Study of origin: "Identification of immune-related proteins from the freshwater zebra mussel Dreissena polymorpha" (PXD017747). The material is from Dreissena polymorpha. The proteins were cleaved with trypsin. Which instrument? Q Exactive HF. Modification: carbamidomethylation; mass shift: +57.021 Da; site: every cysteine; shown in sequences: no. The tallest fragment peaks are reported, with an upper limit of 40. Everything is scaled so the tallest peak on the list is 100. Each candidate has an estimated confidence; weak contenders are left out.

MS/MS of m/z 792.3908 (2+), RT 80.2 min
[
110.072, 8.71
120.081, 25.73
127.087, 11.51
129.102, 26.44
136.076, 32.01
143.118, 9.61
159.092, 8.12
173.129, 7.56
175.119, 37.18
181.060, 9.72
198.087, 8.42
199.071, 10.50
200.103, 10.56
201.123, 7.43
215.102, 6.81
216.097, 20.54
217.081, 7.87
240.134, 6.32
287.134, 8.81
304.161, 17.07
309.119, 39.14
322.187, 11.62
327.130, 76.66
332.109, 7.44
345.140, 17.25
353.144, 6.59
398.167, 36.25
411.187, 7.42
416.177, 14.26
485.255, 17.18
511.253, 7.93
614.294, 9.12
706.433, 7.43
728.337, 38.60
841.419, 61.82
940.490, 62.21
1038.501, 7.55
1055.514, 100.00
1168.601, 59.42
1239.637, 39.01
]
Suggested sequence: ESQALDVLNEYFR (99%)
Theoretical neutral mass: 1582.7627 Da; Mass error: +2.7 ppm; Intensity explained: 79%; Bond coverage: 11 of 12; Organism: Dreissena polymorpha; Order not shown by the fragments: E1-S2
Fragment annotation:
m/z 120.081: imm F
m/z 136.076: imm Y
m/z 175.119: y1
m/z 198.087: int(SQ-H2O)
m/z 199.071: b2-H2O
m/z 200.103: int(QA)
m/z 215.102: int(DV)
m/z 216.097: int(SQ)
m/z 217.081: b2
m/z 287.134: int(SQA)
m/z 322.187: y2
m/z 327.130: b3-H2O
m/z 345.140: b3
m/z 398.167: b4-H2O
m/z 416.177: b4
m/z 485.255: y3
m/z 511.253: b5-H2O
m/z 614.294: y4
m/z 728.337: y5
m/z 841.419: y6
m/z 940.490: y7
m/z 1055.514: y8
m/z 1168.601: y9
m/z 1239.637: y10